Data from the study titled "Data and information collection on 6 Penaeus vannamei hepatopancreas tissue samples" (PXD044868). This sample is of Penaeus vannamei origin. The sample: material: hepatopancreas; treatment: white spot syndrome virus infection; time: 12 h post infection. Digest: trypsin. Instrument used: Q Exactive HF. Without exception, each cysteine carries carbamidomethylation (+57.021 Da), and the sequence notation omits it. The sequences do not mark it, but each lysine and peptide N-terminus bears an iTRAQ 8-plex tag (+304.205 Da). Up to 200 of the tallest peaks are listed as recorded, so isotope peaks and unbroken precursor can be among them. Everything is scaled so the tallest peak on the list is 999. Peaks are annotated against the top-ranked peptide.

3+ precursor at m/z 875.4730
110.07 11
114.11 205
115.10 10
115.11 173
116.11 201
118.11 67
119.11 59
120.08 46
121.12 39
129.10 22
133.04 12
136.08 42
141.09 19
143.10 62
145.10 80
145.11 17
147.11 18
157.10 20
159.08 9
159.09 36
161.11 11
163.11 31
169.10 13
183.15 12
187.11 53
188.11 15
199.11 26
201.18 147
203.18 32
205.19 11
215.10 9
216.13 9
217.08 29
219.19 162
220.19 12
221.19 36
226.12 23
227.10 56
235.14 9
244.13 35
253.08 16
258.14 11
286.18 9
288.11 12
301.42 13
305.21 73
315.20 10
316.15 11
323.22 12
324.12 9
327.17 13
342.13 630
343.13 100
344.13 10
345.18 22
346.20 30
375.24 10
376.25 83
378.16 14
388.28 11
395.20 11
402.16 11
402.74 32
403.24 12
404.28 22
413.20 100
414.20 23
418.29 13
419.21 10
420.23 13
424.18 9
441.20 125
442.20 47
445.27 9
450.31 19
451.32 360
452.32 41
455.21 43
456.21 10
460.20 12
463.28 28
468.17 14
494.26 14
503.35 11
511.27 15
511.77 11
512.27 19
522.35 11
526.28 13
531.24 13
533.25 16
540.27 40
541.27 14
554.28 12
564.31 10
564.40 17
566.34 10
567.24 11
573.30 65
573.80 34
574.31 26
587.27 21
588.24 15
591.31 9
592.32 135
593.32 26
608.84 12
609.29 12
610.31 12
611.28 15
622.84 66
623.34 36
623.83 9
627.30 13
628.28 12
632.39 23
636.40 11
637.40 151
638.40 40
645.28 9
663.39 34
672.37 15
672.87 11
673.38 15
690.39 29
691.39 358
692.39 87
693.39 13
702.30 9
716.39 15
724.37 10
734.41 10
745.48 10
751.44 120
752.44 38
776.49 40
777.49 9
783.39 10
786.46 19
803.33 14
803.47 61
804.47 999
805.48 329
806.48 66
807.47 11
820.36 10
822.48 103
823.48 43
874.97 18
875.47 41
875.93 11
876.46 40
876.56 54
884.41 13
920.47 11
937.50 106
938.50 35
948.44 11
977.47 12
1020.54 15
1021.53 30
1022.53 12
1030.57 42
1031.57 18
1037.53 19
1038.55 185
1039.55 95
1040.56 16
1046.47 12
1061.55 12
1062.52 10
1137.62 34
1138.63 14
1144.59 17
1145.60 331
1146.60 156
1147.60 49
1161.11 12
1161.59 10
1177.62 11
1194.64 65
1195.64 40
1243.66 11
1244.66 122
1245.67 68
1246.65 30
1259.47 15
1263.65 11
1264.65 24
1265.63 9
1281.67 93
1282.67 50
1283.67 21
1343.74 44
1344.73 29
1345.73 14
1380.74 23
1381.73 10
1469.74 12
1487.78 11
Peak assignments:
451.32,y(1)+
637.40,y(2)+
751.44,y(3)+
822.48,y(4)+
937.50,y(5)+
1038.55,y(6)+
1137.62,y(7)+
1194.64,y(8)+
1281.67,y(9)+
1380.74,y(10)+
376.25,b(1)+
463.28,b(2)+
592.32,b(3)+
691.39,b(4)+
804.47,b(5)+
1030.57,b(7)+
1145.60,b(8)+
1244.66,b(9)+
1343.74,b(10)+
1487.78,b(12)+
734.41,y(3)-NH3+
1020.54,y(6)-H2O+
1021.53,y(6)-NH3+
511.27,y(6)-NH3++
1264.65,y(9)-NH3+
445.27,b(2)-H2O+
673.38,b(4)-H2O+
786.46,b(5)-H2O+
663.39,a(4)+
875.47,prec+++
129.10,internal GV-CO
157.10,internal GV
169.10,internal VS-H2O
187.11,internal VS
199.11,internal PE-CO
215.10,internal DV
217.08,internal SE
226.12,internal VSG-H2O
227.10,internal PE
244.13,internal VSG
258.14,internal GVT
286.18,internal VVS
316.15,internal SEV
324.12,internal PED-H2O
342.13,internal PED
345.18,internal SGVT
402.16,internal TDAN
441.20,internal PEDV
455.21,internal LPED
540.27,internal PEDVV
627.30,internal PEDVVS
159.09,imm(W)
114.11,tag reporter
115.11,tag reporter
116.11,tag reporter
118.11,tag reporter
119.11,tag reporter
121.12,tag reporter
188.11,internal VS isotope
343.13,internal PED isotope
344.13,internal PED 2nd isotope
442.20,internal PEDV isotope
452.32,y(1)+ isotope
541.27,internal PEDVV isotope
593.32,b(3)+ isotope
638.40,y(2)+ isotope
692.39,b(4)+ isotope
693.39,b(4)+ 2nd isotope
752.44,y(3)+ isotope
805.48,b(5)+ isotope
806.48,b(5)+ 2nd isotope
823.48,y(4)+ isotope
938.50,y(5)+ isotope
1022.53,y(6)-NH3+ isotope
1031.57,b(7)+ isotope
1039.55,y(6)+ isotope
1040.56,y(6)+ 2nd isotope
1138.63,y(7)+ isotope
1146.60,b(8)+ isotope
1147.60,b(8)+ 2nd isotope
1245.67,b(9)+ isotope
1282.67,y(9)+ isotope
1283.67,y(9)+ 2nd isotope
1344.73,b(10)+ isotope
1345.73,b(10)+ 2nd isotope
1381.73,y(10)+ isotope
Putative peptide: ASEVLPEDVVSGVTDANWK
Assignment confidence: 0.99
Mods: only the fixed ones; Elemental formula: C102[13C]14H186N28[15N]2O38; Mass error: +0.6 ppm; Intensity explained: 74%; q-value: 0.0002; Protein match: Cytoskeleton-associated protein 5 (C7M84_025423, A0A3R7PYV2); Residues: 401-419; Protein's organism: Penaeus vannamei; Neutral mass: 2623.397 Da; Residues whose order the peaks leave open: P6-E7